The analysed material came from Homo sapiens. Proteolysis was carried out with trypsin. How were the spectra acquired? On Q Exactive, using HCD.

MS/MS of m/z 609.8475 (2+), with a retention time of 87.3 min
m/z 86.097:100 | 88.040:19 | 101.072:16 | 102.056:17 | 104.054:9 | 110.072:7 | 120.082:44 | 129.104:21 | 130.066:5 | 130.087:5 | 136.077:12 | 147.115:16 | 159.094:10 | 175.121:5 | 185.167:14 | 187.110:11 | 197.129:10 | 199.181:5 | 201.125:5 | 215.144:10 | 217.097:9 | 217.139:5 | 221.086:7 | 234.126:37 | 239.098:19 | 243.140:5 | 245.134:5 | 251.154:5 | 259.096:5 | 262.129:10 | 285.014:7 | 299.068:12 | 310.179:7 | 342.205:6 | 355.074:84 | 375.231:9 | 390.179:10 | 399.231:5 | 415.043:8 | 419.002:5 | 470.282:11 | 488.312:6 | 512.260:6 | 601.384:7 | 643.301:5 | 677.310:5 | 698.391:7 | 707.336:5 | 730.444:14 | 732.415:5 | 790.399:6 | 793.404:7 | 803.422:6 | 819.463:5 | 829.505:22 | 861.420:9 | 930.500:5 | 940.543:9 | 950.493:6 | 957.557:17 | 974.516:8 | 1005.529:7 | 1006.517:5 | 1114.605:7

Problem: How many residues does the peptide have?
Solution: Residue count: 10.

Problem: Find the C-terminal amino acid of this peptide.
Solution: K (lysine).

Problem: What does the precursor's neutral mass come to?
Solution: With 1.00728 as the proton mass, (m/z − 1.00728) × 2 = 1217.680 Da.

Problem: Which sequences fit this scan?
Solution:
- NFQVELLLDK 99%

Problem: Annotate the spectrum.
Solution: y1 = 147.115 | y3 = 375.231 | y4 = 488.312 | y5 = 601.384 | y6 = 730.444 | y7 = 829.505 | b3 = 390.179 | b8 = 957.557 | y1-H2O = 129.104 | y1-NH3 = 130.087 | y8-NH3 = 940.543 | y8-H2O(2+) = 470.282 | a2 = 234.126 | internal VEL = 342.205 | imm. L/I = 86.097 | imm. D = 88.040 | imm. Q = 101.072 | imm. E = 102.056 | imm. F = 120.082

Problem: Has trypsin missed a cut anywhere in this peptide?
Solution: None.

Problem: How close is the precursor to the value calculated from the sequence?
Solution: The deviation from the calculated m/z of 609.8401 is +12.2 ppm.

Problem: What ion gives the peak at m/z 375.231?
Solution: At m/z 375.231 the ion is y3, which denotes the last 3 residues (LDK), charge 1+.

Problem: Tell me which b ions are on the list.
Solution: b3 and b8.